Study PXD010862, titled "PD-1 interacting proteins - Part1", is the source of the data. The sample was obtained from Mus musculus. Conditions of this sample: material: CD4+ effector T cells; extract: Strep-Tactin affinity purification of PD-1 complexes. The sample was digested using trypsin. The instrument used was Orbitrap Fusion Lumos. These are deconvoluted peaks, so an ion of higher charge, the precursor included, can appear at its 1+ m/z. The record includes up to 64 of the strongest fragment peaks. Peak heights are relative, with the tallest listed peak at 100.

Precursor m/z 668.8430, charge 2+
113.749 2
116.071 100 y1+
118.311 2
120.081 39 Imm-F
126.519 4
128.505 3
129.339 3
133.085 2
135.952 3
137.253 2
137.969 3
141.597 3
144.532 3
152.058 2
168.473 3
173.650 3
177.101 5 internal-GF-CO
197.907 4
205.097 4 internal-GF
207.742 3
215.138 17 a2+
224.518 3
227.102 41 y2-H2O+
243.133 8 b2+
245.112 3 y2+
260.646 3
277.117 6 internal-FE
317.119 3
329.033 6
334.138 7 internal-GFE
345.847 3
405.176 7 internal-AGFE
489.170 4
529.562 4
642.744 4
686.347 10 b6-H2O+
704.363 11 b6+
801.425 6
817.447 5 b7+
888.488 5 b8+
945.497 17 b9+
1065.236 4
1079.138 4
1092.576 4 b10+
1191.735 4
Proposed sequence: EIVTNFLAGFEP
Probability: 0.99
Not ruled out: n/a
Modifications: none; Mass error: +0.3 ppm; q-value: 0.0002; Protein match: ATP synthase F(1) complex subunit alpha, mitochondrial (Atp5f1a, Q03265); Location: 542-553; Protein's organism: Mus musculus; Precursor neutral mass: 1335.671 Da; Order not fixed by the main ion series: E1-I2, V3-F6